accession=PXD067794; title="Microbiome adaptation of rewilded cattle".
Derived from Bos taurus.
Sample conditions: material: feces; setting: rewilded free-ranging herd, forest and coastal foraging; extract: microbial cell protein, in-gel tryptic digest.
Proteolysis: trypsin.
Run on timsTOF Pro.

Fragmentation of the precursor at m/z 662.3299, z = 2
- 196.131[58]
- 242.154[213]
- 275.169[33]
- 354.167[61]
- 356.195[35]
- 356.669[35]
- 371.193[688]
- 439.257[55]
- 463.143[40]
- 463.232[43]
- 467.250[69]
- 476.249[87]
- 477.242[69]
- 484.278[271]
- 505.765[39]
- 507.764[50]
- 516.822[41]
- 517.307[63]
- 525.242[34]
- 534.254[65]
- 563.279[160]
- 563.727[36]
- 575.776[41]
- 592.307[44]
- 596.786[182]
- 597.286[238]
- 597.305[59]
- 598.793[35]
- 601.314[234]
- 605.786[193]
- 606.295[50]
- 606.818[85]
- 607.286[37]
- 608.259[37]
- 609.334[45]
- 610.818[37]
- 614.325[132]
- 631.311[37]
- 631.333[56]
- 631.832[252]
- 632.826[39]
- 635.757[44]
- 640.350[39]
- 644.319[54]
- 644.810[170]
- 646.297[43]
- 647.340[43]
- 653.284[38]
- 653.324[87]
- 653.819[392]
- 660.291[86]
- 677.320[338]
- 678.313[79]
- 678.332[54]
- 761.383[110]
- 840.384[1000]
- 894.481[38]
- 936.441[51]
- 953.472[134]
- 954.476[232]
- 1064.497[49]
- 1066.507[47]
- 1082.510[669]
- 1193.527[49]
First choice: LQEIYNSNSQK
Confidence in the match: very high
Formula: C56H90N16O21
Mass error: -1.1 ppm
Bond coverage: 8 of 10
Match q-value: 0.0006
Protein's organism: Bos taurus
Specificity: one end was not made by the enzyme
Annotated peaks: 275.169 -> y2 | 476.249 -> y4 | 563.279 -> y5 | 677.320 -> y6 | 840.384 -> y7 | 953.472 -> y8 | 477.242 -> y8++ | 1082.510 -> y9 | 605.786 -> y10++ | 242.154 -> b2 | 371.193 -> b3 | 484.278 -> b4 | 647.340 -> b5 | 761.383 -> b6 | 660.291 -> y6-NH3 | 936.441 -> y8-NH3 | 1064.497 -> y9-H2O | 1193.527 -> y10-NH3 | 596.786 -> y10-H2O++ | 354.167 -> b3-NH3 | 467.250 -> b4-NH3 | 653.324 -> p-H2O++ | 653.819 -> p-NH3++ | 534.254 -> internal QEIY | 597.286 -> y10-H2O++ 13C